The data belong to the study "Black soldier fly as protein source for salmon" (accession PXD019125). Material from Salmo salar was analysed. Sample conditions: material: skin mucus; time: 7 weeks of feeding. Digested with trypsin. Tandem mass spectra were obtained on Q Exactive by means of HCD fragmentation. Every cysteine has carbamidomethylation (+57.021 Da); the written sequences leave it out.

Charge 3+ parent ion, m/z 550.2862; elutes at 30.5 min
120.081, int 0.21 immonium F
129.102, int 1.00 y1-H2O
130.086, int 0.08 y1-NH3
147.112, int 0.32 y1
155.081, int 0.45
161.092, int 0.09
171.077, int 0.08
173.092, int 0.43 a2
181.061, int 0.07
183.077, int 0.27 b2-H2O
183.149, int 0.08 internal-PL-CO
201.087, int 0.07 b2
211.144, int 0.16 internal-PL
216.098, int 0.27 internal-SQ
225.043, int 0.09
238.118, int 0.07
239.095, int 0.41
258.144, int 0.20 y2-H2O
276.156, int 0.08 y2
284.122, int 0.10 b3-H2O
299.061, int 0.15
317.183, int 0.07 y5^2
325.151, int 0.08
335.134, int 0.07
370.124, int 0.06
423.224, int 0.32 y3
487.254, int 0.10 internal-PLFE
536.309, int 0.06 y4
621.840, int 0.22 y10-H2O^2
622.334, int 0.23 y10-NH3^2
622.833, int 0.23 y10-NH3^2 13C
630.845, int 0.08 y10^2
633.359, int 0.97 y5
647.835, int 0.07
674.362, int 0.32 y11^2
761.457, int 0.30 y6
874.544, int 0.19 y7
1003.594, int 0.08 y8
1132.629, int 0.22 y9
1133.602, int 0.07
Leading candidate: EATSQEELKPLFEK (99%)
Calculated mass: 1647.8356 Da
Explained intensity: 79%
Bonds covered: 12 of 13
Protein match: Betaine--homocysteine S-methyltransferase 1 (bhmt, B5DGE7)
Organism: Salmo salar
Neutral mass: 1647.837 Da